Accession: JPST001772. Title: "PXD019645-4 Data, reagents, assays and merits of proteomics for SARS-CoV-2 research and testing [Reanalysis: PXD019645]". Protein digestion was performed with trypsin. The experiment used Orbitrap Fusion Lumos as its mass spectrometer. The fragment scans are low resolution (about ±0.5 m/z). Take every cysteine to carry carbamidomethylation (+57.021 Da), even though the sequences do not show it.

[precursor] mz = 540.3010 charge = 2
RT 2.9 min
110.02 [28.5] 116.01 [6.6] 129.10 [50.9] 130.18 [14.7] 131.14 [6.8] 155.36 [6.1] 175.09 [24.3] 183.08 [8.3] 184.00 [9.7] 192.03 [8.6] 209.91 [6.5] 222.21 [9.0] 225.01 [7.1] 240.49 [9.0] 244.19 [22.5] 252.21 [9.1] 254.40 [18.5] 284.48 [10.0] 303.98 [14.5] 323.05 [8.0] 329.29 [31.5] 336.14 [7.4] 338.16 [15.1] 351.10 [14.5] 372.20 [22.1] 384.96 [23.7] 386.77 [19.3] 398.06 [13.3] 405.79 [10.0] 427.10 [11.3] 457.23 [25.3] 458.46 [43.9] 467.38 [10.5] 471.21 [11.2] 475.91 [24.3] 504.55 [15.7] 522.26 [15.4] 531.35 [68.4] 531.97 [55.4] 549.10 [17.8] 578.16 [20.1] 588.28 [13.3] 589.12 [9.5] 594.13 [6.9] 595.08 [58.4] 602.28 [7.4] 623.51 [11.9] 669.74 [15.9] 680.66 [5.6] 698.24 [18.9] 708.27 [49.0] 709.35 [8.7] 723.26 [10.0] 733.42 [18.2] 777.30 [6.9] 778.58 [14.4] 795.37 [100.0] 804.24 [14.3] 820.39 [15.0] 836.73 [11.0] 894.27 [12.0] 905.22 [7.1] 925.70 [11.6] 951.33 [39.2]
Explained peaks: 110.02 is imm(H), 175.09 is y1, 329.29 is y3, 372.20 is b4, 458.46 is y4, 467.38 is b5-H2O or y9-H2O++, 531.35 is precursor-H2O++, 595.08 is y5, 708.27 is y6, 709.35 is y6 iso1, 733.42 is b7-H2O, 777.30 is y7-H2O, 795.37 is y7, 894.27 is y8, 905.22 is b9, 951.33 is y9
ID: KGVSIHEGPR
Assignment confidence: 99%
Modified residues: none
Molecular formula: C46H78N16O14
Error: -0.8 ppm
Matched intensity: 43%
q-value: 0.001
Precursor neutral mass: 1078.587 Da
Residues whose order the peaks leave open: G8-P9